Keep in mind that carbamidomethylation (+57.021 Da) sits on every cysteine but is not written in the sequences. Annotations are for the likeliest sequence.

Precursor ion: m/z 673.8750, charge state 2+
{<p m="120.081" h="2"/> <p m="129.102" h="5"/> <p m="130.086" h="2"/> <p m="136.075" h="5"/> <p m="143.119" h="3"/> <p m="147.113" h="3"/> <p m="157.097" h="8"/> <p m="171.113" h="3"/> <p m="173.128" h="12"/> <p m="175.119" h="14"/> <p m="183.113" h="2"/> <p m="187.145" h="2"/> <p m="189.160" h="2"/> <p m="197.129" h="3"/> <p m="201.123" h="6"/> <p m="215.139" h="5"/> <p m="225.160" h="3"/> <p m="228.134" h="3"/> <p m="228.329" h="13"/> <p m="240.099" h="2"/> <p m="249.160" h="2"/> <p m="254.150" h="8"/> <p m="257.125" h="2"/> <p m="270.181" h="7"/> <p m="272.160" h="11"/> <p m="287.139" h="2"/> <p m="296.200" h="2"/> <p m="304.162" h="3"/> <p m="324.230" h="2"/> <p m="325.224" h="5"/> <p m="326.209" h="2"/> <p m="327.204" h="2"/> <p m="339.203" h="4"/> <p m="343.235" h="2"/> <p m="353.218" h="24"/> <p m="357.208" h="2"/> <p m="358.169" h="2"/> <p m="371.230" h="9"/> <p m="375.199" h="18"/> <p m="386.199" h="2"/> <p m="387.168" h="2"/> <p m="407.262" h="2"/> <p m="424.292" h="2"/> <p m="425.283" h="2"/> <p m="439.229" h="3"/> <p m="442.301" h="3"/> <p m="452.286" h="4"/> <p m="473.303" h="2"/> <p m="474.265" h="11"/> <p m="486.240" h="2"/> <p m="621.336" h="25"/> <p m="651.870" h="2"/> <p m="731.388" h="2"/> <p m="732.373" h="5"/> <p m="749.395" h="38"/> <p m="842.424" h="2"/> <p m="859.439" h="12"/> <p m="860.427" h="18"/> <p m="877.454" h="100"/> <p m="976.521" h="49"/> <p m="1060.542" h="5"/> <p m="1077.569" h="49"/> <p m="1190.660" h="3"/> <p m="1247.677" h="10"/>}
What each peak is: 120.081: Imm-F; 129.102: a2; 143.119: internal-GL-CO; 157.097: b2; 171.113: internal-GL; 173.128: internal-TV-CO; 175.119: y1; 183.113: internal-TV-H2O; 187.145: internal-LT-CO; 197.129: internal-LT-H2O; 201.123: internal-TV; 215.139: internal-LT; 228.134: internal-VQ; 254.150: internal-GLT-H2O; 257.125: internal-QQ; 270.181: b3; 272.160: internal-GLT; 287.139: y2-NH3; 304.162: y2; 343.235: a4; 353.218: b4-H2O; 358.169: y3-NH3; 371.230: b4; 375.199: y3; 439.229: y7^2; 452.286: b5-H2O; 474.265: y4; 621.336: y5; 731.388: y6-H2O; 732.373: y6-NH3; 749.395: y6; 859.439: y7-H2O; 860.427: y7-NH3; 877.454: y7; 976.521: y8; 1060.542: y9-NH3; 1077.569: y9; 1190.660: y10; 1247.677: y11
Match: VGLTVQQFVAER (99%)
Modified residues: none
Formula: C60H99N17O18
Calculated mass: 1345.7354 Da
Error: +0.0 ppm
Intensity explained: 88%
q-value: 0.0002
Species: Kingella kingae
Measured neutral mass: 1345.735 Da
Stretches of unproven order: none

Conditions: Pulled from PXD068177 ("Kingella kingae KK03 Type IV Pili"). The sample comes from Kingella kingae PYKK081. Recorded for this sample: strain: KK03; genotype: wild type; material: purified type IV pili; medium: chocolate agar. Digestion of the proteins employed trypsin. Recorded on Orbitrap Exploris 480.